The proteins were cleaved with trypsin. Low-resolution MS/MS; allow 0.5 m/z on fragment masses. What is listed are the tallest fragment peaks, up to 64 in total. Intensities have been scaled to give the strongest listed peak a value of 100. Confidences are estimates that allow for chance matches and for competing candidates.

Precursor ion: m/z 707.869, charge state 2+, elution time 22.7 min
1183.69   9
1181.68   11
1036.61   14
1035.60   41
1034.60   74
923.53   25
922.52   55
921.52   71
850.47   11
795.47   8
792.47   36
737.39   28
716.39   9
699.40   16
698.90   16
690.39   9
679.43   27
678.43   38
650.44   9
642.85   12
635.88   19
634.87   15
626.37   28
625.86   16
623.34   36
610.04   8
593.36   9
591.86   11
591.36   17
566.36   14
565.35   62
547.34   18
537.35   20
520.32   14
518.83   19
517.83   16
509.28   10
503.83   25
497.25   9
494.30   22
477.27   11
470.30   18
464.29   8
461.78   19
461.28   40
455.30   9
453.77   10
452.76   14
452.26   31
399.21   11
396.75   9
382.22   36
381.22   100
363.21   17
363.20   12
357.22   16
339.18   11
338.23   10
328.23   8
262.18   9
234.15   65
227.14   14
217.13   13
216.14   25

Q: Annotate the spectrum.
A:
m/z 234.15: y2 +SQ
m/z 381.22: y3 +F
m/z 494.30: y4 +I
m/z 623.34: y5 +E
m/z 737.39: y6 +N
m/z 850.47: y7 +L
m/z 338.23: b3 +LHS
m/z 452.26: b4 +N
m/z 565.35: b5 +I
m/z 678.43: b6 +L
m/z 792.47: b7 +N
m/z 921.52: b8 +E
m/z 461.28: b8^2
m/z 1034.60: b9 +I
m/z 1181.68: b10 +F
m/z 216.14: y2-H2O
m/z 363.21: y3-H2O
m/z 477.27: y4-NH3
m/z 547.34: b5-H2O
m/z 537.35: a5
m/z 650.44: a6
m/z 698.90: precursor-H2O^2
m/z 382.22: y3 isotope
m/z 566.36: b5 isotope
m/z 1035.60: b9 isotope

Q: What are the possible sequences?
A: LHSNILNEIFSQ (0.99)